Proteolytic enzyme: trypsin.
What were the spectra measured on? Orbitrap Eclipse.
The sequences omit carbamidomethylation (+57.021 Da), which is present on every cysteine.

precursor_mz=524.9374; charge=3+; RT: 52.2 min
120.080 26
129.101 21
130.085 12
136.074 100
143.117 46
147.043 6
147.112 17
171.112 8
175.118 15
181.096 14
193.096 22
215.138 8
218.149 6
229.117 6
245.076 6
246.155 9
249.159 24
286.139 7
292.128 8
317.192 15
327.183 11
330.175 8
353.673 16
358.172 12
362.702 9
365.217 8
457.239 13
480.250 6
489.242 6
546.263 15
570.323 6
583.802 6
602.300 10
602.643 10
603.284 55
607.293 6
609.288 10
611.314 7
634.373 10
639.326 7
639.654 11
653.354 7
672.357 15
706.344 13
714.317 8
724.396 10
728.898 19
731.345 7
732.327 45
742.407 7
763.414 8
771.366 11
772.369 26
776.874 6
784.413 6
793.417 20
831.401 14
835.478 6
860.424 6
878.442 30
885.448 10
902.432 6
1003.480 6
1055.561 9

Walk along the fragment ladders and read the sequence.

A precursor at m/z 524.9374 with charge 3+ means a neutral mass of 1571.790 Da.

With water plus a proton (19.018) as the starting point, the y ladder from the C-terminus reads:
y1 175.118: +156.100 = R
y2 246.155: +71.037 = A
y3 317.192: +71.037 = A
y5 489.242: +172.050 = tentatively D + G, order unknown
y6 546.263: +57.021 = G
y7 603.284: +57.021 = G
y8 732.327: +129.043 = E
y9 831.401: +99.074 = V
y10 902.432: +71.031 = A
y11 1003.480: +101.048 = T
Taking the last y ion from MH+ leaves 569.32 = a gap of unknown composition

Take a proton (1.007) as the start and read the b series from the N-terminus:
b ion 358.172: +357.165 = a gap of unknown composition
b ion 457.239: +99.067 = V
b ion 570.323: +113.084 = L/I
b ion 742.407: +172.084 = tentatively A + T, order unknown

The steps fix (357.165 Da)VLTAVEGG(172.050 Da)AAR, where a mass stands for residues that they leave open. Each L may be isoleucine.

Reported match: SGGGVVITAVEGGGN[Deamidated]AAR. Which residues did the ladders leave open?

357.165 Da is SGGGV, whose residues add up to 357.165.
172.050 Da is GN[Deamidated], whose residues add up to 172.048.
The whole peptide comes to 1571.790 Da, against 1571.790 measured.

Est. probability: 98%
Fragment assignments: y1 (175.118) | y2 (246.155) | y3 (317.192) | y5 (489.242) | y6 (546.263) | y7 (603.284) | y8 (732.327) | y9 (831.401) | y10 (902.432) | y11 (1003.480) | b5 (358.172) | b6 (457.239) | b7 (570.323) | b9 (742.407) | y8-H2O (714.317) | b8-H2O (653.354) | b9-H2O (724.396) | a5 (330.175) | VEG internal (286.139)